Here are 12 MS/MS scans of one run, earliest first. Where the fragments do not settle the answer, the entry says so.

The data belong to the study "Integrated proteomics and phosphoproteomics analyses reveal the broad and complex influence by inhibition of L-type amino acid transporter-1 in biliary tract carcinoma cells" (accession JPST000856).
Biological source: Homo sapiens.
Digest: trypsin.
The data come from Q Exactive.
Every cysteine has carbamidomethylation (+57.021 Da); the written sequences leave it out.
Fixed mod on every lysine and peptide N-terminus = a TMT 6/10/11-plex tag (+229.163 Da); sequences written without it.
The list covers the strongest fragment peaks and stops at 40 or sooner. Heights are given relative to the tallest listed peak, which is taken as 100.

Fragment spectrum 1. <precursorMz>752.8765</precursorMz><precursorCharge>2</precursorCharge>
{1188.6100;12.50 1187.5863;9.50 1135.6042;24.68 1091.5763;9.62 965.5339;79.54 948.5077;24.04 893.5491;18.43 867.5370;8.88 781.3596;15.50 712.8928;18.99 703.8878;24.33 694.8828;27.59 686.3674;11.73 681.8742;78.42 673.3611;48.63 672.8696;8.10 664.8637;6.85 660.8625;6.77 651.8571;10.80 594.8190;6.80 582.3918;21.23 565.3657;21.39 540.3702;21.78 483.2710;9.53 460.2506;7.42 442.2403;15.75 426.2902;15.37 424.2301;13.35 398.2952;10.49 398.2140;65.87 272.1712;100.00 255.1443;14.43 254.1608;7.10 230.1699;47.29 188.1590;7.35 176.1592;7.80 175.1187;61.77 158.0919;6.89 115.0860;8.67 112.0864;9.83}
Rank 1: PVRPGGGDTS[Phospho]PR (confidence 0.90)
Formula: C57[13C]4H103N19[15N]O22P
Monoisotopic mass: 1503.7398 Da
Precursor error: -0.9 ppm
Fragment matches:
{1188.6100;12.50[n/a] 1187.5863;9.50[n/a] 1135.6042;24.68[b10-98] 1091.5763;9.62[n/a] 965.5339;79.54[b8] 948.5077;24.04[b8-17] 893.5491;18.43[n/a] 867.5370;8.88[n/a] 781.3596;15.50[n/a] 712.8928;18.99[n/a] 703.8878;24.33[precursor-98(2+)] 694.8828;27.59[n/a] 686.3674;11.73[n/a] 681.8742;78.42[n/a] 673.3611;48.63[n/a] 672.8696;8.10[n/a] 664.8637;6.85[n/a] 660.8625;6.77[n/a] 651.8571;10.80[n/a] 594.8190;6.80[n/a] 582.3918;21.23[b3] 565.3657;21.39[b3-17] 540.3702;21.78[n/a] 483.2710;9.53[b8(2+)] 460.2506;7.42[n/a] 442.2403;15.75[y4-98] 426.2902;15.37[b2] 424.2301;13.35[n/a] 398.2952;10.49[a2] 398.2140;65.87[n/a] 272.1712;100.00[y2] 255.1443;14.43[y2-17] 254.1608;7.10[y2-18] 230.1699;47.29[intact tag] 188.1590;7.35[n/a] 176.1592;7.80[n/a] 175.1187;61.77[y1] 158.0919;6.89[y1-17] 115.0860;8.67[n/a] 112.0864;9.83[imm(R-17)]}

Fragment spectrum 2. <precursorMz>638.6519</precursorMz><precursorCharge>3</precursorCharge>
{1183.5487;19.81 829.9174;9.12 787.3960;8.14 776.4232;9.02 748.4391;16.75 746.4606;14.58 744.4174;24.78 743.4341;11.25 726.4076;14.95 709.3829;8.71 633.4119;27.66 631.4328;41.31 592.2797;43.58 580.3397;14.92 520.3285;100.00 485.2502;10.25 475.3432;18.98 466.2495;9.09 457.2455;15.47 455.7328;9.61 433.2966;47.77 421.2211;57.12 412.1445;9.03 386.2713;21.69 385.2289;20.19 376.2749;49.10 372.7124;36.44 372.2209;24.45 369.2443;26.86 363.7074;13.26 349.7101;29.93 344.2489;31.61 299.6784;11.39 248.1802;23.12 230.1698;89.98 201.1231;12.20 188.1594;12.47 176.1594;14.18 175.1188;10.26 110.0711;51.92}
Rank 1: RPNEN[Deamidated]S[Phospho]SADISGK (confidence 0.90)
Formula: C70[13C]8H131N20[15N]2O31P
Monoisotopic mass: 1912.9297 Da
Precursor error: +2.2 ppm
Fragment matches:
{1183.5487;19.81[b9-98] 829.9174;9.12[n/a] 787.3960;8.14[n/a] 776.4232;9.02[n/a] 748.4391;16.75[y5] 746.4606;14.58[n/a] 744.4174;24.78[n/a] 743.4341;11.25[n/a] 726.4076;14.95[b4] 709.3829;8.71[b4-17] 633.4119;27.66[y4] 631.4328;41.31[n/a] 592.2797;43.58[b9-98(2+)] 580.3397;14.92[b3-17] 520.3285;100.00[y3] 485.2502;10.25[n/a] 475.3432;18.98[n/a] 466.2495;9.09[n/a] 457.2455;15.47[n/a] 455.7328;9.61[b6-98(2+)] 433.2966;47.77[y2] 421.2211;57.12[b5(2+)] 412.1445;9.03[n/a] 386.2713;21.69[b1] 385.2289;20.19[n/a] 376.2749;49.10[y1] 372.7124;36.44[n/a] 372.2209;24.45[n/a] 369.2443;26.86[n/a] 363.7074;13.26[b4(2+)] 349.7101;29.93[n/a] 344.2489;31.61[n/a] 299.6784;11.39[n/a] 248.1802;23.12[n/a] 230.1698;89.98[intact tag] 201.1231;12.20[int(IS)] 188.1594;12.47[n/a] 176.1594;14.18[n/a] 175.1188;10.26[n/a] 110.0711;51.92[n/a]}

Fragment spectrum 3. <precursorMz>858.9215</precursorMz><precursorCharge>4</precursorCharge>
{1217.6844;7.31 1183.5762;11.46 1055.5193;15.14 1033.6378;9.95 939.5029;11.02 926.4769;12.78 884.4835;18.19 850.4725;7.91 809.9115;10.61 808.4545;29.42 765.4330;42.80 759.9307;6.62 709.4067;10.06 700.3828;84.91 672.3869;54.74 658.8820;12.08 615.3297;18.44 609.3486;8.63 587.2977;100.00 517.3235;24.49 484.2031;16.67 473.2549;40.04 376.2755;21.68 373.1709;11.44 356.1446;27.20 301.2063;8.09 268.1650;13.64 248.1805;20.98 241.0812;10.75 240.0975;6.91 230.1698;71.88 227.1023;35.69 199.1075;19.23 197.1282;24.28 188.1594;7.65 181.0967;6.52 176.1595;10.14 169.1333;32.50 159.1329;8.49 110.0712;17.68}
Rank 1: AGDNIPEEQPVAST[Phospho]PTTVS[Phospho]DGENKK as its M+1 isotope (confidence 0.70) / AGDNIPEEQPVAS[Phospho]TPTTVS[Phospho]DGENKK as its M+1 isotope (confidence 0.25)
Positional isomers that this scan does not fully resolve.
Fragment matches, assuming the first:
{1217.6844;7.31[y7-98] 1183.5762;11.46[b9] 1055.5193;15.14[b8] 1033.6378;9.95[y5] 939.5029;11.02[n/a] 926.4769;12.78[b7] 884.4835;18.19[n/a] 850.4725;7.91[n/a] 809.9115;10.61[n/a] 808.4545;29.42[y11-98(2+)] 765.4330;42.80[n/a] 759.9307;6.62[y10-98(2+)] 709.4067;10.06[y9-98(2+)] 700.3828;84.91[b5] 672.3869;54.74[a5] 658.8820;12.08[y8-98(2+)] 615.3297;18.44[n/a] 609.3486;8.63[y7-98(2+)] 587.2977;100.00[b4] 517.3235;24.49[y5(2+)] 484.2031;16.67[int(PEEQ)] 473.2549;40.04[b3] 376.2755;21.68[y1] 373.1709;11.44[n/a] 356.1446;27.20[int(PEE)] 301.2063;8.09[b1] 268.1650;13.64[int(PVA)] 248.1805;20.98[n/a] 241.0812;10.75[n/a] 240.0975;6.91[n/a] 230.1698;71.88[intact tag] 227.1023;35.69[int(PE)] 199.1075;19.23[int(PT)] 197.1282;24.28[int(PV)] 188.1594;7.65[n/a] 181.0967;6.52[int(PT-18)] 176.1595;10.14[n/a] 169.1333;32.50[int(PV-28)] 159.1329;8.49[n/a] 110.0712;17.68[n/a]}

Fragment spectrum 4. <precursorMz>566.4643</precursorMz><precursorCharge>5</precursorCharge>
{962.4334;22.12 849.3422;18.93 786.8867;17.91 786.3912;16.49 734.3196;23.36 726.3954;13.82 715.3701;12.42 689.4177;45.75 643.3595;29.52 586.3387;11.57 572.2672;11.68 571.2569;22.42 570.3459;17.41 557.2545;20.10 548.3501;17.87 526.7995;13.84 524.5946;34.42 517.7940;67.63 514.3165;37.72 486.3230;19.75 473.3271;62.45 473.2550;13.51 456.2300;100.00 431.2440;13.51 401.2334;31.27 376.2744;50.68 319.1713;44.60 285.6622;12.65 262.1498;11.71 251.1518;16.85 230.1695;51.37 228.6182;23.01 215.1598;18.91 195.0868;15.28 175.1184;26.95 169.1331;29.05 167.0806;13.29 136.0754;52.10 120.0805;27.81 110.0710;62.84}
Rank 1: RDS[Phospho]FDDRGPSLNPVLDYDHGSR as its M+1 isotope (confidence 0.95)
Formula: C114[13C]4H181N35[15N]O43P
Monoisotopic mass: 2826.2925 Da
Fragment matches:
{962.4334;22.12[y8] 849.3422;18.93[y7] 786.8867;17.91[b12-98(2+)+i] 786.3912;16.49[b12-98(2+)] 734.3196;23.36[y6] 726.3954;13.82[n/a] 715.3701;12.42[n/a] 689.4177;45.75[n/a] 643.3595;29.52[n/a] 586.3387;11.57[n/a] 572.2672;11.68[n/a] 571.2569;22.42[y5] 570.3459;17.41[n/a] 557.2545;20.10[b12(3+)] 548.3501;17.87[n/a] 526.7995;13.84[n/a] 524.5946;34.42[n/a] 517.7940;67.63[n/a] 514.3165;37.72[n/a] 486.3230;19.75[n/a] 473.3271;62.45[n/a] 473.2550;13.51[n/a] 456.2300;100.00[y4] 431.2440;13.51[n/a] 401.2334;31.27[n/a] 376.2744;50.68[n/a] 319.1713;44.60[y3] 285.6622;12.65[b3-98(2+)] 262.1498;11.71[y2] 251.1518;16.85[b2(2+)] 230.1695;51.37[intact tag] 228.6182;23.01[y4(2+)] 215.1598;18.91[n/a] 195.0868;15.28[int(HG)] 175.1184;26.95[y1] 169.1331;29.05[n/a] 167.0806;13.29[n/a] 136.0754;52.10[imm(Y)] 120.0805;27.81[imm(F)] 110.0710;62.84[imm(H)]}

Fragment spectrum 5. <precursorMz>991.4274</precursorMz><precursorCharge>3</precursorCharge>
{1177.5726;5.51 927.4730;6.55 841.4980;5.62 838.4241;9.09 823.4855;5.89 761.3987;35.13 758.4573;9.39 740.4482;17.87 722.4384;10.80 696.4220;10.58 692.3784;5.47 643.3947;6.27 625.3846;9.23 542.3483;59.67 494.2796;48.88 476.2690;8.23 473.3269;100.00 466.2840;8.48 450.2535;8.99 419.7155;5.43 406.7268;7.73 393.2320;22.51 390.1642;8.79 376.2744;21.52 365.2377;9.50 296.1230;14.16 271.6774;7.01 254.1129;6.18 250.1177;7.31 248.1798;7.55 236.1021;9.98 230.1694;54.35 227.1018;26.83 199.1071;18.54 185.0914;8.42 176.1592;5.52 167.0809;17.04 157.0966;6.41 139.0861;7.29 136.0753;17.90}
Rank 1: YTPTSPS[Phospho]Y[Phospho]SPSSPEYTPTS[Phospho]PK (confidence 0.80)
Fragment matches:
{1177.5726;5.51[n/a] 927.4730;6.55[n/a] 841.4980;5.62[y6-98] 838.4241;9.09[y5] 823.4855;5.89[n/a] 761.3987;35.13[b5-18] 758.4573;9.39[n/a] 740.4482;17.87[y5-98] 722.4384;10.80[n/a] 696.4220;10.58[n/a] 692.3784;5.47[b4] 643.3947;6.27[y4-98] 625.3846;9.23[n/a] 542.3483;59.67[y3-98] 494.2796;48.88[b2] 476.2690;8.23[b2-18] 473.3269;100.00[y2] 466.2840;8.48[a2] 450.2535;8.99[n/a] 419.7155;5.43[y5(2+)] 406.7268;7.73[n/a] 393.2320;22.51[b1] 390.1642;8.79[int(PEY)] 376.2744;21.52[y1] 365.2377;9.50[a1] 296.1230;14.16[n/a] 271.6774;7.01[y3-98(2+)] 254.1129;6.18[n/a] 250.1177;7.31[n/a] 248.1798;7.55[n/a] 236.1021;9.98[n/a] 230.1694;54.35[intact tag] 227.1018;26.83[int(PE)] 199.1071;18.54[int(TP)] 185.0914;8.42[int(SP)] 176.1592;5.52[n/a] 167.0809;17.04[int(SP-18)] 157.0966;6.41[int(SP-28)] 139.0861;7.29[n/a] 136.0753;17.90[imm(Y)]}

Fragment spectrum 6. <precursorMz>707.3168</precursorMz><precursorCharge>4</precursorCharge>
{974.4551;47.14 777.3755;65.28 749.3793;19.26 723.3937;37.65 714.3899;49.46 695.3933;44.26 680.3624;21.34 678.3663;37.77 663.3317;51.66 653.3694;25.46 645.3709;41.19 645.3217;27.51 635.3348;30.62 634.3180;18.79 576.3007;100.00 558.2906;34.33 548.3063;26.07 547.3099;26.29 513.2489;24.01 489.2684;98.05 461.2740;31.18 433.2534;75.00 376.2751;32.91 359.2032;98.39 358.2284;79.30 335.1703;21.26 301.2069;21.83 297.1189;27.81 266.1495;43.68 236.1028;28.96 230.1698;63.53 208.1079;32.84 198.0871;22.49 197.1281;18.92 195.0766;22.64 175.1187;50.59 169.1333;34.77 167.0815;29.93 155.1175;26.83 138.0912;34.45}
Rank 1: AGMSSNQS[Phospho]ISS[Phospho]PVLDAVPRT[Phospho]PSR (confidence 0.50) / AGMSSNQSIS[Phospho]S[Phospho]PVLDAVPRT[Phospho]PSR (confidence 0.30) / AGMSSNQS[Phospho]IS[Phospho]SPVLDAVPRT[Phospho]PSR (confidence 0.15)
Positional isomers that this scan does not fully resolve.
Fragment matches, assuming the first:
{974.4551;47.14[b8-98] 777.3755;65.28[b6] 749.3793;19.26[a6] 723.3937;37.65[n/a] 714.3899;49.46[n/a] 695.3933;44.26[y6-98] 680.3624;21.34[n/a] 678.3663;37.77[n/a] 663.3317;51.66[b5] 653.3694;25.46[n/a] 645.3709;41.19[y12-98(2+)] 645.3217;27.51[b5-18] 635.3348;30.62[a5] 634.3180;18.79[n/a] 576.3007;100.00[b4] 558.2906;34.33[b4-18] 548.3063;26.07[a4] 547.3099;26.29[y10-98(2+)] 513.2489;24.01[n/a] 489.2684;98.05[b3] 461.2740;31.18[a3] 433.2534;75.00[y8-98(2+)] 376.2751;32.91[n/a] 359.2032;98.39[y3] 358.2284;79.30[b2] 335.1703;21.26[n/a] 301.2069;21.83[b1] 297.1189;27.81[n/a] 266.1495;43.68[n/a] 236.1028;28.96[n/a] 230.1698;63.53[intact tag] 208.1079;32.84[n/a] 198.0871;22.49[n/a] 197.1281;18.92[int(PV)] 195.0766;22.64[n/a] 175.1187;50.59[y1] 169.1333;34.77[int(PV-28)] 167.0815;29.93[n/a] 155.1175;26.83[n/a] 138.0912;34.45[n/a]}

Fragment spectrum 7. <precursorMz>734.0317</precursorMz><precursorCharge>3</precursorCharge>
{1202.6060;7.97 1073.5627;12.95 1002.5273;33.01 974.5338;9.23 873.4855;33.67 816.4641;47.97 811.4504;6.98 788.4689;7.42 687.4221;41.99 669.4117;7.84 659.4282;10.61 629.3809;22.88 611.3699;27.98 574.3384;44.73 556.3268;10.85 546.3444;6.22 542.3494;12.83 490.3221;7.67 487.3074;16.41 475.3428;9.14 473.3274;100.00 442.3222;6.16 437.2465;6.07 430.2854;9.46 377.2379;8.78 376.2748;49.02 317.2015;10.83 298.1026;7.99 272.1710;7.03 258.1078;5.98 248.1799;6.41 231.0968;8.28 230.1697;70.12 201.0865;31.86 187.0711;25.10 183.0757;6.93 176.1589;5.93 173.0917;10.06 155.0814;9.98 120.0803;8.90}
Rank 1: SLGSLEGEAEAEASS[Phospho]PK (confidence 0.95)
Formula: C84[13C]8H153N20[15N]2O37P
Monoisotopic mass: 2199.0714 Da
Precursor error: +0.9 ppm
Fragment matches:
{1202.6060;7.97[b10] 1073.5627;12.95[b9] 1002.5273;33.01[b8] 974.5338;9.23[a8] 873.4855;33.67[b7] 816.4641;47.97[b6] 811.4504;6.98[n/a] 788.4689;7.42[a6] 687.4221;41.99[b5] 669.4117;7.84[b5-18] 659.4282;10.61[a5] 629.3809;22.88[y4-98] 611.3699;27.98[n/a] 574.3384;44.73[b4] 556.3268;10.85[b4-18] 546.3444;6.22[a4] 542.3494;12.83[y3-98] 490.3221;7.67[n/a] 487.3074;16.41[b3] 475.3428;9.14[n/a] 473.3274;100.00[y2] 442.3222;6.16[n/a] 437.2465;6.07[n/a] 430.2854;9.46[b2] 377.2379;8.78[n/a] 376.2748;49.02[y1] 317.2015;10.83[b1] 298.1026;7.99[n/a] 272.1710;7.03[n/a] 258.1078;5.98[int(GEA)] 248.1799;6.41[n/a] 231.0968;8.28[n/a] 230.1697;70.12[intact tag] 201.0865;31.86[int(EA)] 187.0711;25.10[int(EG)] 183.0757;6.93[int(EA-18)] 176.1589;5.93[n/a] 173.0917;10.06[int(EA-28)] 155.0814;9.98[n/a] 120.0803;8.90[n/a]}

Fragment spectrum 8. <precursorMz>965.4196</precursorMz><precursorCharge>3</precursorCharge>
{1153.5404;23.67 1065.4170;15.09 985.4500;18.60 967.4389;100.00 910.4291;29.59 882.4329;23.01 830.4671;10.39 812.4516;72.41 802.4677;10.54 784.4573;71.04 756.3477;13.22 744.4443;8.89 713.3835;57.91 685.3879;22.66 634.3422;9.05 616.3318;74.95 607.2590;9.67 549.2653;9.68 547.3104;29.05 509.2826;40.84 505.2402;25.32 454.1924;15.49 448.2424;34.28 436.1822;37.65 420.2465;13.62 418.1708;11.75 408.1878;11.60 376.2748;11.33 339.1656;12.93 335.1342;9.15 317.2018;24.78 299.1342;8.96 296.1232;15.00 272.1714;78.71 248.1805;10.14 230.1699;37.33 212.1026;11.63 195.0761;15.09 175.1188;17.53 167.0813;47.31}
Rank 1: SMVS[Phospho]PVPS[Phospho]PTGTISVPNSCPAS[Phospho]PR (confidence 0.70) / SMVS[Phospho]PVPSPTGT[Phospho]ISVPNSCPAS[Phospho]PR (confidence 0.10) / SMVS[Phospho]PVPSPT[Phospho]GTISVPNSCPAS[Phospho]PR (confidence 0.10)
Positional isomers that this scan does not fully resolve.
Fragment matches, assuming the first:
{1153.5404;23.67[y11-98] 1065.4170;15.09[y9] 985.4500;18.60[n/a] 967.4389;100.00[y9-98] 910.4291;29.59[b6] 882.4329;23.01[a6] 830.4671;10.39[n/a] 812.4516;72.41[b6-98] 802.4677;10.54[n/a] 784.4573;71.04[n/a] 756.3477;13.22[y7-98] 744.4443;8.89[n/a] 713.3835;57.91[b5-98] 685.3879;22.66[n/a] 634.3422;9.05[n/a] 616.3318;74.95[b4-98] 607.2590;9.67[y5] 549.2653;9.68[n/a] 547.3104;29.05[b3] 509.2826;40.84[y5-98] 505.2402;25.32[n/a] 454.1924;15.49[n/a] 448.2424;34.28[b2] 436.1822;37.65[n/a] 420.2465;13.62[a2] 418.1708;11.75[n/a] 408.1878;11.60[n/a] 376.2748;11.33[n/a] 339.1656;12.93[n/a] 335.1342;9.15[n/a] 317.2018;24.78[b1] 299.1342;8.96[int(PNS)] 296.1232;15.00[n/a] 272.1714;78.71[y2] 248.1805;10.14[n/a] 230.1699;37.33[intact tag] 212.1026;11.63[int(PN)] 195.0761;15.09[n/a] 175.1188;17.53[y1] 167.0813;47.31[n/a]}

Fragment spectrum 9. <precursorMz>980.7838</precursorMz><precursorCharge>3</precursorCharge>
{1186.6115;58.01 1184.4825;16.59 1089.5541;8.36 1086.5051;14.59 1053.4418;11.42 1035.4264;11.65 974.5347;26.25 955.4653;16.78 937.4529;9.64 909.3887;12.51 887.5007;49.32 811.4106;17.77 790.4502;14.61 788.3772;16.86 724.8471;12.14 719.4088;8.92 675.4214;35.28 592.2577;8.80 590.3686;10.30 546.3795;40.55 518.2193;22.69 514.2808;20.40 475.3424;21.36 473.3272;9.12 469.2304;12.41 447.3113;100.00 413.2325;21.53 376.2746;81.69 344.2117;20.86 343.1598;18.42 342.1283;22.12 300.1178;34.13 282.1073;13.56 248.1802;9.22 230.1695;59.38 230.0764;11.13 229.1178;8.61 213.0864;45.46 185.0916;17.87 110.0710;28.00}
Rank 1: NS[Phospho]TLS[Phospho]DSGM[Oxidation]IDNLPDSPDEVAK as its M+1 isotope (confidence 0.70) / NST[Phospho]LS[Phospho]DSGM[Oxidation]IDNLPDSPDEVAK as its M+1 isotope (confidence 0.15) / NS[Phospho]TLSDS[Phospho]GM[Oxidation]IDNLPDSPDEVAK as its M+1 isotope (confidence 0.05)
Positional isomers that this scan does not fully resolve.
Fragment matches, assuming the first:
{1186.6115;58.01[y9] 1184.4825;16.59[n/a] 1089.5541;8.36[y8] 1086.5051;14.59[n/a] 1053.4418;11.42[b8-98] 1035.4264;11.65[n/a] 974.5347;26.25[y7] 955.4653;16.78[n/a] 937.4529;9.64[n/a] 909.3887;12.51[b6-98] 887.5007;49.32[y6] 811.4106;17.77[n/a] 790.4502;14.61[y5] 788.3772;16.86[n/a] 724.8471;12.14[n/a] 719.4088;8.92[n/a] 675.4214;35.28[y4] 592.2577;8.80[n/a] 590.3686;10.30[n/a] 546.3795;40.55[y3] 518.2193;22.69[n/a] 514.2808;20.40[b3-98] 475.3424;21.36[n/a] 473.3272;9.12[n/a] 469.2304;12.41[n/a] 447.3113;100.00[y2] 413.2325;21.53[b2-98] 376.2746;81.69[y1] 344.2117;20.86[b1] 343.1598;18.42[int(IDN)] 342.1283;22.12[int(PDE)] 300.1178;34.13[int(PDS)] 282.1073;13.56[int(PDS-18)] 248.1802;9.22[n/a] 230.1695;59.38[intact tag] 230.0764;11.13[int(DN)] 229.1178;8.61[int(ID)] 213.0864;45.46[int(PD)] 185.0916;17.87[int(SP)] 110.0710;28.00[n/a]}

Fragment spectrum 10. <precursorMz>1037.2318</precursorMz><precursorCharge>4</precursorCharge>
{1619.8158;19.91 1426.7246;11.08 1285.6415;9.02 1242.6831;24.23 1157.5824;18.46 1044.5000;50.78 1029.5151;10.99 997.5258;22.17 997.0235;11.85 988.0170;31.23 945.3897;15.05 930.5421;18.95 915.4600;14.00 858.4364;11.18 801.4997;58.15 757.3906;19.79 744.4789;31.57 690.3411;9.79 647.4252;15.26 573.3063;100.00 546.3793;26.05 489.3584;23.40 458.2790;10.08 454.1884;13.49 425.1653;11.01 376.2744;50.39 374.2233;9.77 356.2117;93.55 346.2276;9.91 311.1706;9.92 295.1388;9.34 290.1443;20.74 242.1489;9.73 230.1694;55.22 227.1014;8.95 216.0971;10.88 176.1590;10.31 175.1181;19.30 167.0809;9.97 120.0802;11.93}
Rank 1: EVDPSTGELQS[Phospho]LQMPES[Phospho]EGPSSLDPSQEGPTGLK as its M+1 isotope (confidence 0.20) / EVDPSTGELQS[Phospho]LQMPESEGPS[Phospho]SLDPSQEGPTGLK as its M+1 isotope (confidence 0.20) / EVDPSTGELQS[Phospho]LQMPESEGPSS[Phospho]LDPSQEGPTGLK as its M+1 isotope (confidence 0.20) / EVDPSTGELQSLQMPES[Phospho]EGPS[Phospho]SLDPSQEGPTGLK as its M+1 isotope (confidence 0.10)
Positional isomers that this scan does not fully resolve.
Fragment matches, assuming the first:
{1619.8158;19.91[n/a] 1426.7246;11.08[n/a] 1285.6415;9.02[b10] 1242.6831;24.23[y10] 1157.5824;18.46[b9] 1044.5000;50.78[b8] 1029.5151;10.99[n/a] 997.5258;22.17[n/a] 997.0235;11.85[n/a] 988.0170;31.23[n/a] 945.3897;15.05[n/a] 930.5421;18.95[y7] 915.4600;14.00[b7] 858.4364;11.18[b6] 801.4997;58.15[y6] 757.3906;19.79[b5] 744.4789;31.57[y5] 690.3411;9.79[n/a] 647.4252;15.26[y4] 573.3063;100.00[b3] 546.3793;26.05[y3] 489.3584;23.40[y2] 458.2790;10.08[b2] 454.1884;13.49[n/a] 425.1653;11.01[n/a] 376.2744;50.39[y1] 374.2233;9.77[n/a] 356.2117;93.55[n/a] 346.2276;9.91[n/a] 311.1706;9.92[n/a] 295.1388;9.34[n/a] 290.1443;20.74[n/a] 242.1489;9.73[int(LQ)] 230.1694;55.22[intact tag] 227.1014;8.95[int(PE)] 216.0971;10.88[int(SQ)] 176.1590;10.31[n/a] 175.1181;19.30[n/a] 167.0809;9.97[n/a] 120.0802;11.93[n/a]}

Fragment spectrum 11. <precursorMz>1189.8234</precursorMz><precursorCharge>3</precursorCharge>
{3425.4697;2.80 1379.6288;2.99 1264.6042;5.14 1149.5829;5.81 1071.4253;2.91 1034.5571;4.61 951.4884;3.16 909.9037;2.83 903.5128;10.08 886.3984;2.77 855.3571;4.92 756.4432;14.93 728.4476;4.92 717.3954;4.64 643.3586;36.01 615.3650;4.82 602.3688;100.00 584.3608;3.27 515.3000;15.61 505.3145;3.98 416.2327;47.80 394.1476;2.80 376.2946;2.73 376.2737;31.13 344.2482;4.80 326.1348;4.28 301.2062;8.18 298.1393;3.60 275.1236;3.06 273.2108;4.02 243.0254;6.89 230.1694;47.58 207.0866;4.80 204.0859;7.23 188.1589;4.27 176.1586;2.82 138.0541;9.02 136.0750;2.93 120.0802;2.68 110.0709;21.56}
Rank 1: ADVQLFMDDDS[Phospho]YS[Phospho]HHS[Phospho]GLEYADPEK (confidence 0.30) / ADVQLFMDDDSY[Phospho]S[Phospho]HHS[Phospho]GLEYADPEK (confidence 0.25) / ADVQLFMDDDS[Phospho]Y[Phospho]SHHS[Phospho]GLEYADPEK (confidence 0.20) / ADVQLFMDDDS[Phospho]Y[Phospho]S[Phospho]HHSGLEYADPEK (confidence 0.10)
Positional isomers that this scan does not fully resolve.
Fragment matches, assuming the first:
{3425.4697;2.80[n/a] 1379.6288;2.99[b10] 1264.6042;5.14[b9] 1149.5829;5.81[b8] 1071.4253;2.91[n/a] 1034.5571;4.61[b7] 951.4884;3.16[y6] 909.9037;2.83[n/a] 903.5128;10.08[b6] 886.3984;2.77[n/a] 855.3571;4.92[n/a] 756.4432;14.93[b5] 728.4476;4.92[a5] 717.3954;4.64[y4] 643.3586;36.01[b4] 615.3650;4.82[a4] 602.3688;100.00[y3] 584.3608;3.27[y3-18] 515.3000;15.61[b3] 505.3145;3.98[y2] 416.2327;47.80[b2] 394.1476;2.80[n/a] 376.2946;2.73[n/a] 376.2737;31.13[y1] 344.2482;4.80[n/a] 326.1348;4.28[n/a] 301.2062;8.18[b1] 298.1393;3.60[n/a] 275.1236;3.06[int(HH)] 273.2108;4.02[a1] 243.0254;6.89[n/a] 230.1694;47.58[intact tag] 207.0866;4.80[n/a] 204.0859;7.23[n/a] 188.1589;4.27[n/a] 176.1586;2.82[n/a] 138.0541;9.02[n/a] 136.0750;2.93[imm(Y)] 120.0802;2.68[imm(F)] 110.0709;21.56[imm(H)]}

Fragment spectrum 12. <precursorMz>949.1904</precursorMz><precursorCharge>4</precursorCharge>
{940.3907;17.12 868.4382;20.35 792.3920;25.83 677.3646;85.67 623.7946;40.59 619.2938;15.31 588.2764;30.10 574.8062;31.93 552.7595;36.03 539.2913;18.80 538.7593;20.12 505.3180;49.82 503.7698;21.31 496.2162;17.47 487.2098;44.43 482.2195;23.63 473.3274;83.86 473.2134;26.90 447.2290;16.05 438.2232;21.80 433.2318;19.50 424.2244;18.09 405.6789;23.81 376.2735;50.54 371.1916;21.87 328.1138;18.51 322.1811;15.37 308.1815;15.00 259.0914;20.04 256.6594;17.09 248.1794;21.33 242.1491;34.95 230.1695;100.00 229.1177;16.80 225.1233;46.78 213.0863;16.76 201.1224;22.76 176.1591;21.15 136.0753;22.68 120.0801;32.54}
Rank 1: RGS[Phospho]MSYLAAVEEEVEES[Phospho]SVKSDN[Deamidated]GDEK (confidence 0.90)
Formula: C144[13C]12H254N35[15N]3O64P2S
Monoisotopic mass: 3792.7299 Da
Precursor error: +0.7 ppm
Fragment matches:
{940.3907;17.12[n/a] 868.4382;20.35[y12-98(2+)] 792.3920;25.83[y5] 677.3646;85.67[y4] 623.7946;40.59[b9(2+)] 619.2938;15.31[n/a] 588.2764;30.10[b8(2+)] 574.8062;31.93[b9-98(2+)] 552.7595;36.03[b7(2+)] 539.2913;18.80[b8-98(2+)] 538.7593;20.12[n/a] 505.3180;49.82[y2] 503.7698;21.31[b7-98(2+)] 496.2162;17.47[b6(2+)] 487.2098;44.43[b6-18(2+)] 482.2195;23.63[n/a] 473.3274;83.86[n/a] 473.2134;26.90[n/a] 447.2290;16.05[b6-98(2+)] 438.2232;21.80[n/a] 433.2318;19.50[n/a] 424.2244;18.09[n/a] 405.6789;23.81[b5-18(2+)] 376.2735;50.54[y1] 371.1916;21.87[int(AAVE)] 328.1138;18.51[n/a] 322.1811;15.37[b4-98(2+)] 308.1815;15.00[n/a] 259.0914;20.04[int(EE)] 256.6594;17.09[b3-98(2+)] 248.1794;21.33[n/a] 242.1491;34.95[int(AAV)] 230.1695;100.00[intact tag] 229.1177;16.80[int(VE)] 225.1233;46.78[n/a] 213.0863;16.76[n/a] 201.1224;22.76[int(VE-28)] 176.1591;21.15[n/a] 136.0753;22.68[imm(Y)] 120.0801;32.54[n/a]}